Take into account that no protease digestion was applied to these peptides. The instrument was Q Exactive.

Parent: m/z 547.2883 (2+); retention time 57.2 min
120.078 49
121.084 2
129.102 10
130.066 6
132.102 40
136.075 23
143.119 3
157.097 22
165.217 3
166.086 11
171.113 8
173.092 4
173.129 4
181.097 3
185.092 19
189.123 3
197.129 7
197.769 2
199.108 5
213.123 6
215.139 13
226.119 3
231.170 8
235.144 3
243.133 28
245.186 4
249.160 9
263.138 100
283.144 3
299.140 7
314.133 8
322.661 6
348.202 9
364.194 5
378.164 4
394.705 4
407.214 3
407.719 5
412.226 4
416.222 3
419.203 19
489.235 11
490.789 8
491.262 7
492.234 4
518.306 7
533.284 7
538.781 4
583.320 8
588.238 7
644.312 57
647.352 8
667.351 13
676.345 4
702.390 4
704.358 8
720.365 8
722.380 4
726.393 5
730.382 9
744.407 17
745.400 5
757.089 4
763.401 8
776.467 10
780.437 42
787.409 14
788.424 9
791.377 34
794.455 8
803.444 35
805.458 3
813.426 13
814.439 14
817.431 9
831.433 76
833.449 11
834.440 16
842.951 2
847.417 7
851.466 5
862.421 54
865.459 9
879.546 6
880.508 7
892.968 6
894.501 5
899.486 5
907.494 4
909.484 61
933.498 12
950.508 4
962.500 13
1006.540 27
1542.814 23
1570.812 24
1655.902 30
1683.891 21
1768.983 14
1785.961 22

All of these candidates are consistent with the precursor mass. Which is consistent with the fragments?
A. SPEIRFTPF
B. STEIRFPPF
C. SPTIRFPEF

Candidate A, SPEIRFTPF.

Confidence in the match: very high, 99%
Labelled peaks:
- 120.078: imm F
- 157.097: a2
- 166.086: y1
- 185.092: b2
- 263.138: y2
- 314.133: b3
- 364.194: y3
- 407.214: b7-H2O²⁺
- 416.222: b7²⁺
- 518.306: internal IRFT
- 538.781: precursor-NH3²⁺
- 583.320: b5
- 667.351: y5
- 702.390: a6
- 730.382: b6
- 744.407: internal PEIRFT
- 763.401: y6-NH3
- 780.437: y6
- 803.444: a7
- 813.426: b7-H2O
- 831.433: b7
- 909.484: y7
- 1006.540: y8